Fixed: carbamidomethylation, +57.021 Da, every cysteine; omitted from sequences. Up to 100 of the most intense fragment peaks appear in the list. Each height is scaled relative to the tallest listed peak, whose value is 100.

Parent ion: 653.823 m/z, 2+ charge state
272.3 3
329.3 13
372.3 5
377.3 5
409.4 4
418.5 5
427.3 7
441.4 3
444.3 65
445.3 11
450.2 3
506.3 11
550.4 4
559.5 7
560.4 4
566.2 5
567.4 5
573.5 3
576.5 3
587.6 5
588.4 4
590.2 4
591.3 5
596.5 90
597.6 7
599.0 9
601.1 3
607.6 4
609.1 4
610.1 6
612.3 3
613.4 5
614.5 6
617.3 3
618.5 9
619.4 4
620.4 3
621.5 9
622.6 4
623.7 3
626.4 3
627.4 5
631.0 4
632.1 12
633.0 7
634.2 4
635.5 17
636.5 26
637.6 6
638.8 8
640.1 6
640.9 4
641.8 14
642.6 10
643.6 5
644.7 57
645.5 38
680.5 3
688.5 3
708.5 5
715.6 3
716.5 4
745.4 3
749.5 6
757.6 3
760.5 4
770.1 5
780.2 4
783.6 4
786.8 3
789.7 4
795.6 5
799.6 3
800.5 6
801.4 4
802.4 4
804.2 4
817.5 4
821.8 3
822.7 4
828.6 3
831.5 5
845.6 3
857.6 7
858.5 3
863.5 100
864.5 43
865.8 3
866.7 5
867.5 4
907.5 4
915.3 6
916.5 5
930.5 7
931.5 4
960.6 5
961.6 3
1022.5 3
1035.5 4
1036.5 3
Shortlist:
* DRGDPFLETTR, almost certain
PTMs: none
Elemental formula: C55H87N17O20
Share of listed intensity explained: 48%
Bond coverage: 6 of 10
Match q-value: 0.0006
Neutral mass: 1305.631 Da
Order taken from the database: P5-L7, T9-R11
Identified fragments: 377.3 (y3+), 506.3 (y4+), 863.5 (y7+), 1035.5 (y9+), 596.5 (y10++), 272.3 (b2+), 329.3 (b3+), 444.3 (b4+), 930.5 (b8+), 960.6 (y8-H2O+), 427.3 (b4-NH3+), 644.7 (p-H2O++), 445.3 (b4+ 13C), 864.5 (y7+ 13C), 931.5 (b8+ 13C), 961.6 (y8-H2O+ 13C), 1036.5 (y9+ 13C)

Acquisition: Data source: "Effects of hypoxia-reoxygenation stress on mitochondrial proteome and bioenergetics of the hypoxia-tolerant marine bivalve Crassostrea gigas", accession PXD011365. Organism of origin: Magallana gigas. The sample: material: gill mitochondria; extract: phosphoprotein-enriched mitochondrial proteins. Proteolysis: trypsin. Expect fragment mass errors of up to 0.5 m/z.